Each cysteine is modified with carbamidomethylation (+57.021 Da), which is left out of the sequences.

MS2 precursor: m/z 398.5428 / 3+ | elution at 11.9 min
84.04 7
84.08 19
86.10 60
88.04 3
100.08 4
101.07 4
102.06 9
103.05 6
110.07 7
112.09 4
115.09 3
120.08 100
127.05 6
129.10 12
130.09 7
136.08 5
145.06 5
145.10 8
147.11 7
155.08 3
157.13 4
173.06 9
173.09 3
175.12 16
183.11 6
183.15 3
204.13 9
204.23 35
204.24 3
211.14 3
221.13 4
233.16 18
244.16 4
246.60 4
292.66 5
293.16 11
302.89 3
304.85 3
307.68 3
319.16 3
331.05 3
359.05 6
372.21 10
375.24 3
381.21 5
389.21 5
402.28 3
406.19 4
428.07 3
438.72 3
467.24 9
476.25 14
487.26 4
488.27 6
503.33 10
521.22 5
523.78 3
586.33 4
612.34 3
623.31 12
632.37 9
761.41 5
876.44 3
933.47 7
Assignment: FLGDEETVRK, near certain
Chemical formula: C52H84N14O18
Matched intensity: 58%
Bonds covered: 8 of 9
Neutral mass: 1192.607 Da
Stretches of unproven order: V8-R9
Marked peaks:
* 147.11 = y1+
* 402.28 = y3+
* 503.33 = y4+
* 632.37 = y5+
* 761.41 = y6+
* 381.21 = y6++
* 876.44 = y7+
* 438.72 = y7++
* 933.47 = y8+
* 467.24 = y8++
* 523.78 = y9++
* 129.10 = y1-H2O+
* 130.09 = y1-NH3+
* 307.68 = y5-H2O++
* 372.21 = y6-H2O++
* 233.16 = a2+
* 145.06 = internal-GD-CO
* 173.06 = internal-GD
* 84.04 = imm(E-H2O)
* 84.08 = imm(K-NH3)
* 86.10 = imm(L/I)
* 88.04 = imm(D)
* 102.06 = imm(E)
* 112.09 = imm(R-NH3)
* 120.08 = imm(F)

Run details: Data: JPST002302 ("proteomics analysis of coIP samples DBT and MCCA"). organism=Mus musculus. The sample: treatment: IgG control pull-down. Proteins were subjected to digestion with trypsin. Setup: Q Exactive, HCD.